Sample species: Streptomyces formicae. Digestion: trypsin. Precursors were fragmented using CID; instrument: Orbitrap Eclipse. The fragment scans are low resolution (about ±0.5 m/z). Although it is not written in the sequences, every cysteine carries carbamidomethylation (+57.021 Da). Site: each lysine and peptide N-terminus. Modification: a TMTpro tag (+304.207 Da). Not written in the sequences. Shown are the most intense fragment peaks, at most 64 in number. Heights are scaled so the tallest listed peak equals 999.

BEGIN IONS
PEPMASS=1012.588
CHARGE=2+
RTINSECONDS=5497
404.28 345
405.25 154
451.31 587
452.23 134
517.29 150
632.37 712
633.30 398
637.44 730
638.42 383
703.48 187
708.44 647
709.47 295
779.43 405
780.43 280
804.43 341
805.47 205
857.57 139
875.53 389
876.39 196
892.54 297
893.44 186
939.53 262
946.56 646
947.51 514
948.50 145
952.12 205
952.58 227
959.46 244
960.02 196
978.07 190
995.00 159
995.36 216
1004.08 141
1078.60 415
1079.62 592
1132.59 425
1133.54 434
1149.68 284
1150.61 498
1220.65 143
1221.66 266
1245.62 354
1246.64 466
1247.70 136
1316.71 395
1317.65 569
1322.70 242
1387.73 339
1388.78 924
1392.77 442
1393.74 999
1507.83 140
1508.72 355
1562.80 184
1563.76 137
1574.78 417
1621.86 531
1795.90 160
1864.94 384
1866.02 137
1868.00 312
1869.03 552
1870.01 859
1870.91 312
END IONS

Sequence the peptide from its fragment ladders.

Precursor (2+) at m/z 1012.588: neutral mass 2023.161 Da.

Here is the y series, read from the C-terminus and starting from water plus a proton (19.018):
y1 451.31: +432.29 = K(+304.21)
y2 637.44: +186.13 = W
y3 708.44: +71.00 = A
y4 779.43: +70.99 = A
y5 892.54: +113.11 = L/I
y 1078.60: +186.06 = tentatively W, or A + D, or E + G, or S + V, order unknown
y 1149.68: +71.08 = A
y 1220.65: +70.97 = A
y 1392.77: +172.12 = tentatively A + T, or D + G, order unknown
y 1507.83: +115.06 = D
Gap from the last y ion to MH+: 516.34 = tentatively D + P, or L/I + V, after taking off the terminal +304.21, order unknown

From the N-terminus, the b series, with one proton (1.007) as its origin:
b1 404.28: +403.27 = V with the terminal +304.21
b2 517.29: +113.01 = L/I
b3 632.37: +115.08 = D
b4 703.48: +71.11 = A
b5 804.43: +100.95 = T
b6 875.53: +71.10 = A
b7 946.56: +71.03 = A
b 1132.59: +186.03 = tentatively W, or A + D, or E + G, or S + V, order unknown
b 1245.62: +113.03 = L/I
b 1316.71: +71.09 = A
b 1387.73: +71.02 = A
From the last b ion to the whole peptide (MH+, less water): 618.43 = tentatively K(+304.21) + W, order unknown

From these steps alone: VLDATAA[gap 186.03]LAAWK. I and L are not distinguished.

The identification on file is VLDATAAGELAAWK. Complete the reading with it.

GE weighs 186.064, for the gap of 186.03.
Calculated mass 2023.160 Da; observed 2023.161 Da.

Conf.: secure, 99%
Ions assigned:
404.28 → b1
451.31 → y1
452.23 → y1 isotope
517.29 → b2
632.37 → b3
637.44 → y2
638.42 → y2 isotope
703.48 → b4
708.44 → y3
709.47 → y3 isotope
779.43 → y4
804.43 → b5
805.47 → b5 isotope
857.57 → b6-H2O
875.53 → b6
876.39 → b6 isotope
892.54 → y5
893.44 → y5 isotope
946.56 → b7
1078.60 → y7
1132.59 → b9
1149.68 → y8
1220.65 → y9
1245.62 → b10
1316.71 → b11
1387.73 → b12
1392.77 → y11
1507.83 → y12